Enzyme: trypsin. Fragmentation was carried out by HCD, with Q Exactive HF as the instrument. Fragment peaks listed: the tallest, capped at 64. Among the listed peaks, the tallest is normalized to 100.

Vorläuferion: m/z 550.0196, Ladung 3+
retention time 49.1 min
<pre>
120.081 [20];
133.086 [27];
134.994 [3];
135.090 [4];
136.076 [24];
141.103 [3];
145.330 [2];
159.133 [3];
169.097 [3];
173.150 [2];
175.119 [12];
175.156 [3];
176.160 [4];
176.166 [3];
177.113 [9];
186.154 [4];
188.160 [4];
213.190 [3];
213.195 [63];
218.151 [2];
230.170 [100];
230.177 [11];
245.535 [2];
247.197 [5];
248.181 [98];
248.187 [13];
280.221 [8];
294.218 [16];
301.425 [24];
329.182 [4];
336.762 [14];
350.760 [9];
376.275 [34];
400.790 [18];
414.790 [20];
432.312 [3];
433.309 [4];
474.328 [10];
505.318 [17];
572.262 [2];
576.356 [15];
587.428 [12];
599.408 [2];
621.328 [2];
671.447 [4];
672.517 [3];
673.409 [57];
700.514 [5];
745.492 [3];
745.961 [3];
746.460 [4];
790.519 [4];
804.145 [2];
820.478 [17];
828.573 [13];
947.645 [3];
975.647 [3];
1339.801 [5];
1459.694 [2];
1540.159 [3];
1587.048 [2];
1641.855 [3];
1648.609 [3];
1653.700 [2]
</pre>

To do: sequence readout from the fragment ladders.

The neutral mass is 1647.037 Da for the 3+ precursor at m/z 550.0196.

y ladder as read from the C-terminus, with water plus a proton (19.018) as the base:
y1 376.275: +357.257 = K(+229.16)
y2 505.318: +129.043 = E
y3 576.356: +71.038 = A
y4 673.409: +97.053 = P
y5 820.478: +147.069 = F
Delta mass, final y ion to intact peptide (MH+): 827.57 = a gap of unknown composition

The b ions, taken from the N-terminus, build up from a proton (1.007):
b1 587.428: +586.421 = K(+229.16) with the terminal +229.16
b2 700.514: +113.086 = L/I
b3 828.573: +128.059 = Q
b4 975.647: +147.074 = F

The match is the peptide (+229.16)-K(+229.16)LQFPAEK(+229.16). Its calculated mass is 1647.033 Da. The steps do not tell L from I, so the letters chosen there are not shown by the ladders.

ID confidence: 99%
Peaks accounted for:
imm(F): 120.081
tag ion: 230.170
b1 2+: 294.218
b2 2+: 350.760
y1: 376.275
b3 2+: 414.790
y2: 505.318
y3: 576.356
b1: 587.428
a2: 672.517
y4: 673.409
b2: 700.514
y5: 820.478
b3: 828.573
a4: 947.645
b4: 975.647